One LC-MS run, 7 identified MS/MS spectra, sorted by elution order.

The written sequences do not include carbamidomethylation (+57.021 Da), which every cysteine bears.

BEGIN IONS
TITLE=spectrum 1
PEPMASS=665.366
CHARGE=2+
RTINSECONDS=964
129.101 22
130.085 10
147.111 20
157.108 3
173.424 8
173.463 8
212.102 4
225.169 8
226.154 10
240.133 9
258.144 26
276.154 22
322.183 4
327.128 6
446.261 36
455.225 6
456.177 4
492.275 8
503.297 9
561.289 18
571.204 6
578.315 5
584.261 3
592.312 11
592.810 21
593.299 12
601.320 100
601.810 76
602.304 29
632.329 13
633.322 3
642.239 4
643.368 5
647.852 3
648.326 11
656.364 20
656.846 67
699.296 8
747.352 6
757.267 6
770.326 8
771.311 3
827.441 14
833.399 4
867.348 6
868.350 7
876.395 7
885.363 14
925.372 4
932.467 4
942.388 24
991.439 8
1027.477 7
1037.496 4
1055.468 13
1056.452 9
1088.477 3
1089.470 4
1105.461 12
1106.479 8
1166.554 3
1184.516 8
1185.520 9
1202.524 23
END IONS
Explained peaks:
* 147.111 = y1
* 276.154 = y2
* 503.297 = y4
* 833.399 = y8
* 932.467 = y9
* 827.441 = b8
* 492.275 = b9 2+
* 592.312 = b11 2+
* 129.101 = y1-H2O
* 130.085 = y1-NH3
* 258.144 = y2-H2O
* 578.315 = y11-H2O 2+
* 656.364 = parent-H2O 2+
* 656.846 = parent-NH3 2+
Candidates:
- RLQVGTGDRAEK [0.99]
Cleavages seen: 6 of 11; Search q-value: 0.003; Taxon: Fusobacterium nucleatum; Neutral mass: 1328.717 Da
Looks chimeric with: KPNDEDANGIEK, charge 2, m/z 665.32; its peaks: b2 226.154, y4 446.261, b4 455.225, b6 699.296, b7 770.326

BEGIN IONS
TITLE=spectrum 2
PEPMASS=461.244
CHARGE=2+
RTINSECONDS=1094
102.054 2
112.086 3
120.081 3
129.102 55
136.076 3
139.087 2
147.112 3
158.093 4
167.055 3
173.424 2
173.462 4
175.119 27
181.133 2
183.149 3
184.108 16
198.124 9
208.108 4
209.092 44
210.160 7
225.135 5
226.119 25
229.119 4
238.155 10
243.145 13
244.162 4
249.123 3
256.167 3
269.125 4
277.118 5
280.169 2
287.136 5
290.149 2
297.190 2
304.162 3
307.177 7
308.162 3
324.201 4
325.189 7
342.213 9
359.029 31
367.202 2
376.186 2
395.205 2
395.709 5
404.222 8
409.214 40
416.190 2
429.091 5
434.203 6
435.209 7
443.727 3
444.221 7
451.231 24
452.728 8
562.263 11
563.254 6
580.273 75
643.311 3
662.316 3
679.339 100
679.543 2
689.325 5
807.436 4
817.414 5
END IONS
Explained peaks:
* 175.119 = y1
* 304.162 = y2
* 451.231 = y3
* 580.273 = y4
* 679.339 = y5
* 807.436 = y6
* 404.222 = y6 2+
* 243.145 = b2
* 342.213 = b3
* 158.093 = y1-NH3
* 287.136 = y2-NH3
* 434.203 = y3-NH3
* 562.263 = y4-H2O
* 662.316 = y5-NH3
* 395.709 = y6-NH3 2+
* 225.135 = b2-H2O
* 226.119 = b2-NH3
* 324.201 = b3-H2O
* 325.189 = b3-NH3
* 452.728 = parent-NH3 2+
* 229.119 = internal-VE
* 249.123 = internal-EF-CO
* 277.118 = internal-EF
* 376.186 = internal-VEF
* 102.054 = imm. E
* 112.086 = imm. R-NH3
* 120.081 = imm. F
Candidates:
- NKVEFER [0.99]
Cleavages seen: 6 of 6; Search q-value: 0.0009; Taxon: Fusobacterium nucleatum; Neutral mass: 920.473 Da

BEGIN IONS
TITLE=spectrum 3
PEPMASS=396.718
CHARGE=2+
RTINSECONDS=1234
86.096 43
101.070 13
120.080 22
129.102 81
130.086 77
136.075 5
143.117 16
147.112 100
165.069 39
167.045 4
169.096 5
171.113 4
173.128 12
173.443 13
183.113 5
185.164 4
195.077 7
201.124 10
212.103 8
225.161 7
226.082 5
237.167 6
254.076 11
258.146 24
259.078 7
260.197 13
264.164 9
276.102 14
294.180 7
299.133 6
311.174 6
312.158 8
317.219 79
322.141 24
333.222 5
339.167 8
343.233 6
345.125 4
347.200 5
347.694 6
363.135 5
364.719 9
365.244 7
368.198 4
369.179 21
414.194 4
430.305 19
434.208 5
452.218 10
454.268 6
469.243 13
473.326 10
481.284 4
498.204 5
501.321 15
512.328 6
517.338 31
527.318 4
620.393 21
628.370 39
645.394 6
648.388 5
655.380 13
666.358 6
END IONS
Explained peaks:
* 147.112 = y1
* 260.197 = y2
* 317.219 = y3
* 430.305 = y4
* 517.338 = y5
* 645.394 = y6
* 276.102 = b2
* 363.135 = b3
* 129.102 = y1-H2O
* 130.086 = y1-NH3
* 628.370 = y6-NH3
* 212.103 = b2-CH4SO
* 259.078 = b2-NH3
* 345.125 = b3-H2O
* 469.243 = b5-CH4SO
* 364.719 = parent-CH4SO 2+
* 143.117 = internal-IG-CO
* 171.113 = internal-IG
* 173.128 = internal-SI-CO
* 183.113 = internal-SI-H2O
* 201.124 = internal-SI
* 258.146 = internal-SIG
* 86.096 = imm. L/I
* 101.070 = imm. Q
Candidates:
- M(+15.99)QSIGIK [0.99]
Cleavages seen: 6 of 6; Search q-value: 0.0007; Taxon: Fusobacterium nucleatum; Neutral mass: 791.421 Da

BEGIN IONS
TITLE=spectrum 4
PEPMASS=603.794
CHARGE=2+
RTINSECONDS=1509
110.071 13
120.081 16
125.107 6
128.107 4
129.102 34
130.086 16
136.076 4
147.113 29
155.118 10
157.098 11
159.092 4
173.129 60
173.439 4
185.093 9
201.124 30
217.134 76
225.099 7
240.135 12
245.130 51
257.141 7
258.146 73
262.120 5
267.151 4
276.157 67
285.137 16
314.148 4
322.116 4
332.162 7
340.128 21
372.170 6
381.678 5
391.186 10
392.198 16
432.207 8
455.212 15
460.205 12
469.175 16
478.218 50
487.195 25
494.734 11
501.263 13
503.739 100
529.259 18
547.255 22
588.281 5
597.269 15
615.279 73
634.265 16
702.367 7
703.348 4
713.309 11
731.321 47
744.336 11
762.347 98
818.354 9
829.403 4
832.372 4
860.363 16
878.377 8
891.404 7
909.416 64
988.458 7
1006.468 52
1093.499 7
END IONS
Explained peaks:
* 147.113 = y1
* 276.157 = y2
* 391.186 = y3
* 478.218 = y4
* 615.279 = y5
* 762.347 = y6
* 381.678 = y6 2+
* 909.416 = y7
* 455.212 = y7 2+
* 1006.468 = y8
* 503.739 = y8 2+
* 1093.499 = y9
* 547.255 = y9 2+
* 201.124 = b2
* 129.102 = y1-H2O
* 130.086 = y1-NH3
* 258.146 = y2-H2O
* 460.205 = y4-H2O
* 597.269 = y5-H2O
* 744.336 = y6-H2O
* 891.404 = y7-H2O
* 988.458 = y8-H2O
* 494.734 = y8-H2O 2+
* 173.129 = a2
* 157.098 = internal-SP-CO
* 185.093 = internal-SP
* 217.134 = internal-PF-CO
* 225.099 = internal-HS
* 245.130 = internal-PF
* 257.141 = internal-FH-CO
* 285.137 = internal-FH
* 322.116 = internal-HSD-H2O
* 332.162 = internal-SPF
* 340.128 = internal-HSD
* 372.170 = internal-FHS
* 392.198 = internal-PFF
* 432.207 = internal-FFH
* 469.175 = internal-HSDE
* 487.195 = internal-FHSD
* 529.259 = internal-PFFH
* 731.321 = internal-PFFHSD
* 110.071 = imm. H
* 120.081 = imm. F
Candidates:
- LSPFFHSDEK [0.99]
Cleavages seen: 9 of 9; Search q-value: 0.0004; Taxon: Fusobacterium nucleatum; Neutral mass: 1205.573 Da

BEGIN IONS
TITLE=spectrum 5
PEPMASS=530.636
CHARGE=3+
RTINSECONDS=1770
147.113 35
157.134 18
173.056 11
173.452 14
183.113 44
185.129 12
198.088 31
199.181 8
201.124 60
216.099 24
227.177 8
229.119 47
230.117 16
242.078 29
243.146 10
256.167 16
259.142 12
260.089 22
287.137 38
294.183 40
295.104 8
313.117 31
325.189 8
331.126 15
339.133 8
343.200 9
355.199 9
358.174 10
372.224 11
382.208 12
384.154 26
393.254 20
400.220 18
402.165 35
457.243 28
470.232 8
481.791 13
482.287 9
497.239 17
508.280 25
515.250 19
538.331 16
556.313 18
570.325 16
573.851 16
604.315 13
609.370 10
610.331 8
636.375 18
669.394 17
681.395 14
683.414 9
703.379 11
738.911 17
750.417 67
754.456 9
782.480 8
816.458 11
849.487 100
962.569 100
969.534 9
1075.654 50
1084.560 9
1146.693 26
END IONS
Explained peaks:
* 147.113 = y1
* 294.183 = y2
* 393.254 = y3
* 508.280 = y4
* 636.375 = y5
* 750.417 = y6
* 849.487 = y7
* 962.569 = y8
* 481.791 = y8 2+
* 1075.654 = y9
* 538.331 = y9 2+
* 1146.693 = y10
* 573.851 = y10 2+
* 609.370 = y11 2+
* 681.395 = y13 2+
* 738.911 = y14 2+
* 229.119 = b2
* 515.250 = b6
* 497.239 = b6-H2O
* 610.331 = b7-H2O
* 201.124 = a2
* 157.134 = internal-AL-CO
* 173.056 = internal-DG
* 185.129 = internal-AL
* 198.088 = internal-GSA-H2O
* 199.181 = internal-LL-CO
* 216.099 = internal-GSA
* 227.177 = internal-LL
* 230.117 = internal-SAA
* 242.078 = internal-DGS-H2O
* 243.146 = internal-NK
* 256.167 = internal-AAL
* 260.089 = internal-DGS
* 287.137 = internal-GSAA
* 331.126 = internal-DGSA
* 343.200 = internal-KDV
* 358.174 = internal-NKD
* 457.243 = internal-VNKD
Candidates:
- LDGSAALLVNKDVFK [0.99]
Cleavages seen: 13 of 14; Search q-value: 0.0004; Taxon: Fusobacterium nucleatum; Neutral mass: 1588.886 Da

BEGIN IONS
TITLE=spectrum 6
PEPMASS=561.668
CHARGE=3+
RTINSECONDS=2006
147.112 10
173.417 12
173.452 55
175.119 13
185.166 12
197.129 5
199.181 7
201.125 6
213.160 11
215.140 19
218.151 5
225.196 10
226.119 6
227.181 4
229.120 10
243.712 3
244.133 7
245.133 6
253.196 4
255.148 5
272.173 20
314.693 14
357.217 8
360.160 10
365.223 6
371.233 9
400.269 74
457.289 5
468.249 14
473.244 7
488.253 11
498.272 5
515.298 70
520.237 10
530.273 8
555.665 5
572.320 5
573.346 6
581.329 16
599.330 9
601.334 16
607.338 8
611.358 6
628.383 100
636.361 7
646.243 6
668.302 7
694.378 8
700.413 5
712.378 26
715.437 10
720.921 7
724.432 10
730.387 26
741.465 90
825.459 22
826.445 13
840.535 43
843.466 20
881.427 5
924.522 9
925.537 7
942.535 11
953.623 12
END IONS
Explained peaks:
* 175.119 = y1
* 272.173 = y2
* 400.269 = y3
* 515.298 = y4
* 628.383 = y5
* 314.693 = y5 2+
* 741.465 = y6
* 840.535 = y7
* 953.623 = y8
* 371.233 = b3
* 730.387 = b6
* 843.466 = b7
* 942.535 = b8
* 255.148 = y2-NH3
* 498.272 = y4-NH3
* 611.358 = y5-NH3
* 724.432 = y6-NH3
* 468.249 = b4-H2O
* 581.329 = b5-H2O
* 712.378 = b6-H2O
* 825.459 = b7-H2O
* 826.445 = b7-NH3
* 924.522 = b8-H2O
* 215.140 = a2
* 555.665 = parent-H2O 3+
* 185.166 = internal-IV-CO
* 201.125 = internal-DL-CO
* 213.160 = internal-IV
* 229.120 = internal-DL
* 244.133 = internal-KD
* 245.133 = internal-LM
* 357.217 = internal-LKD
* 360.160 = internal-DLM
* 457.289 = internal-LMIV
* 473.244 = internal-DLMI
* 488.253 = internal-KDLM
Candidates:
- ELKDLMIVILDKPR [0.99]
Cleavages seen: 9 of 13; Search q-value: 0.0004; Taxon: Fusobacterium nucleatum; Neutral mass: 1681.982 Da

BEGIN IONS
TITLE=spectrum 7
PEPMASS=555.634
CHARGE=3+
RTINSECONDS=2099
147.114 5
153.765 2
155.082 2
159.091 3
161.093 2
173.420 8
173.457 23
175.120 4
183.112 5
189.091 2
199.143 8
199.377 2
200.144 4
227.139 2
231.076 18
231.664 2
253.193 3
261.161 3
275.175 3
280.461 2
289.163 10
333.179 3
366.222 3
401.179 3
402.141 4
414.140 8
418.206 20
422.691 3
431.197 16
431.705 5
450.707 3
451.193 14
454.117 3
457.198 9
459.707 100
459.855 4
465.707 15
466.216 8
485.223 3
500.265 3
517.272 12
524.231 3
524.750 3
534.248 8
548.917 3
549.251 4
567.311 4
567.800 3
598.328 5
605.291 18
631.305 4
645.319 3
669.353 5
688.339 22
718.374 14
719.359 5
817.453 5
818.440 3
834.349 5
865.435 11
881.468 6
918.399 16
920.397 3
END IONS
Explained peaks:
* 147.114 = y1
* 333.179 = y3
* 534.248 = y5
* 605.291 = y6
* 718.374 = y7
* 865.435 = y8
* 189.091 = b2
* 598.328 = b7-H2O
* 669.353 = b8-H2O
* 161.093 = a2
Candidates:
- TSIAAATALFLANSGEK [0.90]
Cleavages seen: 7 of 16; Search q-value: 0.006; Taxon: Fusobacterium nucleatum; Neutral mass: 1663.880 Da

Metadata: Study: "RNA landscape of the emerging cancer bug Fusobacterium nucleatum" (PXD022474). Material from Fusobacterium nucleatum subsp. nucleatum ATCC 23726 was analysed. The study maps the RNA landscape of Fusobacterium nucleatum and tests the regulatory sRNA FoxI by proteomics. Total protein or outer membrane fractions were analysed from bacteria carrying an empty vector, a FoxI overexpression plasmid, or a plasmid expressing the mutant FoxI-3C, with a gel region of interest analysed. The digestion used trypsin. Measured on Orbitrap Fusion (HCD).